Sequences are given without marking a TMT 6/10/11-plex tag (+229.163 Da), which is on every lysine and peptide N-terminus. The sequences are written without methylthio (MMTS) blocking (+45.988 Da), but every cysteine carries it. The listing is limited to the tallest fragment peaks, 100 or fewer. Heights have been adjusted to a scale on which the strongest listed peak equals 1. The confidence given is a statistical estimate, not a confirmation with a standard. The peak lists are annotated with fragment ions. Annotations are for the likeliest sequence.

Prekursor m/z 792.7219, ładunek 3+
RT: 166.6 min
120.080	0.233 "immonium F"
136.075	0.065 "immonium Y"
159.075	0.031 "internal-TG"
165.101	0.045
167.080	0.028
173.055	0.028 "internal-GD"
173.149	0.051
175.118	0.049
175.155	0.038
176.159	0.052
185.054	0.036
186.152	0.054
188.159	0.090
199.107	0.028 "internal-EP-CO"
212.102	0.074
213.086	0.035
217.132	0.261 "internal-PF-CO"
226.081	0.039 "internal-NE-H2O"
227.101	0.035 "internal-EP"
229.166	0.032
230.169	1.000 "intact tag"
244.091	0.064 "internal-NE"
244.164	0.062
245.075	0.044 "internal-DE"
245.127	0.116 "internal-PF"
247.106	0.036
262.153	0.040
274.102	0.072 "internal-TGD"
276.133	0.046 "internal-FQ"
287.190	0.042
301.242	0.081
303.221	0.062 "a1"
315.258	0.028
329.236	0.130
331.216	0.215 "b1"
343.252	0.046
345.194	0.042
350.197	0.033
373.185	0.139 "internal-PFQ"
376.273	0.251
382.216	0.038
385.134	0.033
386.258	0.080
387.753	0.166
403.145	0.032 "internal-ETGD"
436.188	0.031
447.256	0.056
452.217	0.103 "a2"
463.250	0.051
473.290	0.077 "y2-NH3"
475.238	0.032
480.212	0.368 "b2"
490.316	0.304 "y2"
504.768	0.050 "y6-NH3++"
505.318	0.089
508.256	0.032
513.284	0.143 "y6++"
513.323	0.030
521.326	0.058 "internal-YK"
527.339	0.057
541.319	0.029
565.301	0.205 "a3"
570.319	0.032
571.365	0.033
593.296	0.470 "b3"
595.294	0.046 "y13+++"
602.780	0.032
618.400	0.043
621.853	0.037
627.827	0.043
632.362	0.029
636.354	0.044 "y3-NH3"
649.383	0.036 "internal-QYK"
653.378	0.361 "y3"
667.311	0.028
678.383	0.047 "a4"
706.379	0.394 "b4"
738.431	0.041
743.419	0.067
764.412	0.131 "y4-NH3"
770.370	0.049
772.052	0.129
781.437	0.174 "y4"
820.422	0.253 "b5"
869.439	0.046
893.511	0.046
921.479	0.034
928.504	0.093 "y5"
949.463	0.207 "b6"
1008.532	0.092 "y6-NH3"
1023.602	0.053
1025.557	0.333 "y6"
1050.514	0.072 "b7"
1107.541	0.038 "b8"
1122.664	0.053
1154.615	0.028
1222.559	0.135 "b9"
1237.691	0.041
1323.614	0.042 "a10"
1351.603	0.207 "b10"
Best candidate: TCLLNETGDEPFQYKN
How sure: 99%
Calculated monoisotopic mass: 2375.1543 Da; Share of listed intensity explained: 70%; Backbone bonds with an ion: 14 of 15; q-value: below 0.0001; Measured neutral mass: 2375.144 Da; Order not fixed by the main ion series: K15-N16

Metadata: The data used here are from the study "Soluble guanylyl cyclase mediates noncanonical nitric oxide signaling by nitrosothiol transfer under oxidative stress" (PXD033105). Species listed for the study: Mus musculus and Rattus norvegicus. Proteins were proteolysed with trypsin. Instrument = Q Exactive HF.